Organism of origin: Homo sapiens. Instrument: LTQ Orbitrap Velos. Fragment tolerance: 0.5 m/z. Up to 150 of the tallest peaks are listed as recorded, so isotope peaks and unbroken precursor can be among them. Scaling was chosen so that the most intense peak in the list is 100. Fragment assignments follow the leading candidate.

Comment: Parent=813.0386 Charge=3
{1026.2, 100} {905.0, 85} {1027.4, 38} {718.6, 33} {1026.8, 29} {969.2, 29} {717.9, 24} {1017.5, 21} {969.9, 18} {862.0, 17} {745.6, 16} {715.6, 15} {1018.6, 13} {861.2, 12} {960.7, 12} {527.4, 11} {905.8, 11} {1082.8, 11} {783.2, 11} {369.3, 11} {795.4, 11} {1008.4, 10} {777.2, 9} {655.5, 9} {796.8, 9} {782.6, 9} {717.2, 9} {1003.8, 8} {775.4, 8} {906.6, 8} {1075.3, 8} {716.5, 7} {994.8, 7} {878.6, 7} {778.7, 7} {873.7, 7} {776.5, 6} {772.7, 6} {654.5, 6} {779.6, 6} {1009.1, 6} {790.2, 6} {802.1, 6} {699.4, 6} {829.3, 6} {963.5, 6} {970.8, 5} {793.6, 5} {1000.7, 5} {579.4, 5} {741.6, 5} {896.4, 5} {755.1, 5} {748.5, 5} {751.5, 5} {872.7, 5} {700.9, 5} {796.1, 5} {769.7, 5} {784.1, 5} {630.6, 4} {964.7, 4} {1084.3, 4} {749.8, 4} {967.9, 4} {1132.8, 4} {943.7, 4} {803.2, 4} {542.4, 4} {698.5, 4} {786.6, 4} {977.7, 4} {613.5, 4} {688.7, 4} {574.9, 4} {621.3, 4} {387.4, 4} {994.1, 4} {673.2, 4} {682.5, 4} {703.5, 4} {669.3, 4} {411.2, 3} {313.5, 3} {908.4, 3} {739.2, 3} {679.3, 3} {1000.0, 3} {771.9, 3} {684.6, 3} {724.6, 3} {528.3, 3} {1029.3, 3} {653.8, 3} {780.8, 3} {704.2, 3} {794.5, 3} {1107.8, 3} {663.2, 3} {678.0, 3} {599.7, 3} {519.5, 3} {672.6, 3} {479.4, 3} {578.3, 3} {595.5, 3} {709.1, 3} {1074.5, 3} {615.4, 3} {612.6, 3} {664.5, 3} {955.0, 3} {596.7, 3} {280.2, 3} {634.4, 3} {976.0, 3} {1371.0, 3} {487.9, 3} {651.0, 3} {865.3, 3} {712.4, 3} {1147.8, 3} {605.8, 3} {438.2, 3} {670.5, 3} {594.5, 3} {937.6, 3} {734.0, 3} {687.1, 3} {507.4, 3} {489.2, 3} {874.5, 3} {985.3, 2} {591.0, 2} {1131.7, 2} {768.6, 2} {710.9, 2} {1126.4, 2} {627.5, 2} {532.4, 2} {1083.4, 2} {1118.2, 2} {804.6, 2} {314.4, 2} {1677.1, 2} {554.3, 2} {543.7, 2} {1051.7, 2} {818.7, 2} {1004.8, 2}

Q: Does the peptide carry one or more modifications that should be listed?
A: Yes, oxidation on M13 and oxidation on M15.

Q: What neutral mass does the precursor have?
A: The expression (m/z − 1.00728) × 3 evaluates to 2436.094 Da.

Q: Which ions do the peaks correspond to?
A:
1026.2: y17++
969.2: y16++
717.9: y11++
861.2: y14++
1082.8: y18++
369.3: b4-H2O
717.2: b7
963.5: y7

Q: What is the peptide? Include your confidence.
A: DASINESTGKPQM(ox)VM(ox)YYNQTK
Probability: 99%

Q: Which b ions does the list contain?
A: b7.

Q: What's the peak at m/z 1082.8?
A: m/z 1082.8: y18++, the last 18 residues (INESTGKPQMVMYYNQTK), charge 2+.

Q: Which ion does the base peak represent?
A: The ion observed at m/z 1026.2 is y17++. It represents the last 17 residues (NESTGKPQMVMYYNQTK), charge 2+.